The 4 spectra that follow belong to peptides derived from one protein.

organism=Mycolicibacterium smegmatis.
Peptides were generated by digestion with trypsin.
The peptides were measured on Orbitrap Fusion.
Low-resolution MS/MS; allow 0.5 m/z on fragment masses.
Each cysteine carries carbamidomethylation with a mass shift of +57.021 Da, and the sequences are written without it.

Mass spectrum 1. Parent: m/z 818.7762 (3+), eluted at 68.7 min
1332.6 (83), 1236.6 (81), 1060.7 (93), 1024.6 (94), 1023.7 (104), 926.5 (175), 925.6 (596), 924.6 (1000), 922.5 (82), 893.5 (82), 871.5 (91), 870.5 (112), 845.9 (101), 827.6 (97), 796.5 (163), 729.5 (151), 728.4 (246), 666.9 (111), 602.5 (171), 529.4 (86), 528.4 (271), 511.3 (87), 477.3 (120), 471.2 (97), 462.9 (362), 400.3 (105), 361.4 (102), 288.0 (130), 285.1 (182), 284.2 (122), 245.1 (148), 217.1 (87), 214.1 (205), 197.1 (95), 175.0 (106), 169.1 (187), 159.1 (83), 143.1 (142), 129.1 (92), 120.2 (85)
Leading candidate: AAAAWKDGVFADEVVPVSIPQRK (0.99)
Fragment annotation:
528.4 y4
728.4 y6
827.6 y7
924.6 y8
462.9 y8²⁺
1023.7 y9
143.1 b2
214.1 b3
285.1 b4
471.2 b5
870.5 b9
602.5 b12²⁺
1332.6 b13
666.9 b13²⁺
129.1 y1-H2O
511.3 y4-NH3
120.2 immonium F
159.1 immonium W
529.4 y4 M+1
729.5 y6 M+1
925.6 y8 M+1

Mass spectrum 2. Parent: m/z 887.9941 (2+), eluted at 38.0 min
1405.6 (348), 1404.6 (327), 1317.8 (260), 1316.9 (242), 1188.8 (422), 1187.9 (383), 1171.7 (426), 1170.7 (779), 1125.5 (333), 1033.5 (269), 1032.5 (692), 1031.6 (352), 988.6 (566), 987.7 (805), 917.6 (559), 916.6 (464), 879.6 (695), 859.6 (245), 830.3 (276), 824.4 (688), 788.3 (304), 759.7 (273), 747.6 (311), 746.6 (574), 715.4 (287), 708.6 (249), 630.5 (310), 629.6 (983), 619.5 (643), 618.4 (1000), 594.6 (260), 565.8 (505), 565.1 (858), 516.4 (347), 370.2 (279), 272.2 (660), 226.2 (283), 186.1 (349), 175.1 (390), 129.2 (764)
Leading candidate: ANTTAESLAGLKPAFRK (0.99)
Fragment annotation:
618.4 y5
746.6 y6
859.6 y7
916.6 y8
987.7 y9
1187.9 y11
594.6 y11²⁺
1316.9 y12
186.1 b2
788.3 b8
129.2 y1-H2O
370.2 b4-H2O
747.6 y6 M+1
988.6 y9 M+1

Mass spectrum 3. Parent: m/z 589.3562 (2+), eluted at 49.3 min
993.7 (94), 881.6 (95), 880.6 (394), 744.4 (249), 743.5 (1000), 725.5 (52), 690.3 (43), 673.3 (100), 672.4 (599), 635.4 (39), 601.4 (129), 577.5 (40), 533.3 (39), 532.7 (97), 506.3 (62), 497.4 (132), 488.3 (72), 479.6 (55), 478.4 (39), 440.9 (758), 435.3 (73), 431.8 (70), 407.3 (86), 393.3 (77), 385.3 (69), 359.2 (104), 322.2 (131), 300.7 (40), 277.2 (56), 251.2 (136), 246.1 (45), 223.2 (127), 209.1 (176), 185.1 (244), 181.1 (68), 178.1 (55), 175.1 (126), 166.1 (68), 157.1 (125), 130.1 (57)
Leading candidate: IALHAALELAR (0.99)
Fragment annotation:
175.1 y1
246.1 y2
359.2 y3
601.4 y5
672.4 y6
743.5 y7
880.6 y8
440.9 y8²⁺
993.7 y9
497.4 y9²⁺
532.7 y10²⁺
185.1 b2
435.3 b4
506.3 b5
577.5 b6
690.3 b7
725.5 y7-H2O
431.8 y8-H2O²⁺
407.3 a4
157.1 y1-H2O or a2
673.3 y6 M+1
744.4 y7 M+1
881.6 y8 M+1

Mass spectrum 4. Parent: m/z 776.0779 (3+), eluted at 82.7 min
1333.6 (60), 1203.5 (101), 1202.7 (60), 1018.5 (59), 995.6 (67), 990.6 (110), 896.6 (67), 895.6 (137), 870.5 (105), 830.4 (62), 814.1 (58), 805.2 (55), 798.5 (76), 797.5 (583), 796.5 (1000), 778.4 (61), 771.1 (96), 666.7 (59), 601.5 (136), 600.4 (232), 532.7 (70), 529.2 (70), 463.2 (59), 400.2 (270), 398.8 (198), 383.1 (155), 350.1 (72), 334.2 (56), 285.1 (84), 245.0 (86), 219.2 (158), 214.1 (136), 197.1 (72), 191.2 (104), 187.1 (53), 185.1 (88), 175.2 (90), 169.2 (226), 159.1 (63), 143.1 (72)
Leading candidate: AAAAWKDGVFADEVVPVSIPQR (0.99)
Fragment annotation:
175.2 y1
400.2 y3
600.4 y5
350.1 y6²⁺
796.5 y7
398.8 y7²⁺
895.6 y8
143.1 b2
214.1 b3
285.1 b4
870.5 b9
1203.5 b12
666.7 b13²⁺
383.1 y3-NH3
197.1 b3-NH3
159.1 immonium W
797.5 y7 M+1
896.6 y8 M+1

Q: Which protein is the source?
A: Probable acetyl-CoA acetyltransferase (MSMEG_4920, A0R1Y7).

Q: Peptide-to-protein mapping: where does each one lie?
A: AAAAWKDGVFADEVVPVSIPQR (182-203), AAAAWKDGVFADEVVPVSIPQRK (182-204), ANTTAESLAGLKPAFRK (218-234), IALHAALELAR (354-364).

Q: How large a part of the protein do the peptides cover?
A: The coverage comes to 51 of 388 residues, or 13%.